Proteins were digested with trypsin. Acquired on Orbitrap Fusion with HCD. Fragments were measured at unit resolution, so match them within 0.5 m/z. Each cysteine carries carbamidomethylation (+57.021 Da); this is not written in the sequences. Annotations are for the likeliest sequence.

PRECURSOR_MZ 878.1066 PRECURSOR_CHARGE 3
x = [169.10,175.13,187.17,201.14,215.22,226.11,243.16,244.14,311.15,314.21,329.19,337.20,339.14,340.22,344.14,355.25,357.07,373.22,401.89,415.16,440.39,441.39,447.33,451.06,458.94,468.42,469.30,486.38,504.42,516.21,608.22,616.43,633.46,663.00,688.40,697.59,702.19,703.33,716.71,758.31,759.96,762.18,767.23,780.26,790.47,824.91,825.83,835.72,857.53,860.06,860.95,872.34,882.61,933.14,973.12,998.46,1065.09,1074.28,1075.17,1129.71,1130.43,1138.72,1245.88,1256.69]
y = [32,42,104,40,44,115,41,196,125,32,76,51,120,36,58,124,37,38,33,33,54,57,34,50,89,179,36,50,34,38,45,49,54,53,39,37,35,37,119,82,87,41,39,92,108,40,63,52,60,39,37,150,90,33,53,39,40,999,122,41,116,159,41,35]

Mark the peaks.
y1 175.13, y6 616.43, y11 1256.69, y12++ 697.59, y14++ 790.47, y15++ 825.83, y16++ 882.61, y17++ 933.14, y20++ 1074.28, y20+++ 716.71, y21++ 1138.72, y23++ 1245.88, b3 244.14, b4 357.07, b5 486.38, y4-H2O 440.39, b3-H2O 226.11, b4-H2O 339.14, b5-H2O 468.42, p-H2O+++ 872.34, b5-H2O isotope 469.30

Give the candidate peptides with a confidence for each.
AATIEPGQTIAGEHQGEYYGTVLAR
Reliability: 0.99
Runners-up: none

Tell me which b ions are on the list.
b3, b4 and b5.

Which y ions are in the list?
y1, y6, y11, y12, y14, y15, y16, y17, y20, y21 and y23.

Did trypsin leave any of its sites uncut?
The peptide contains none.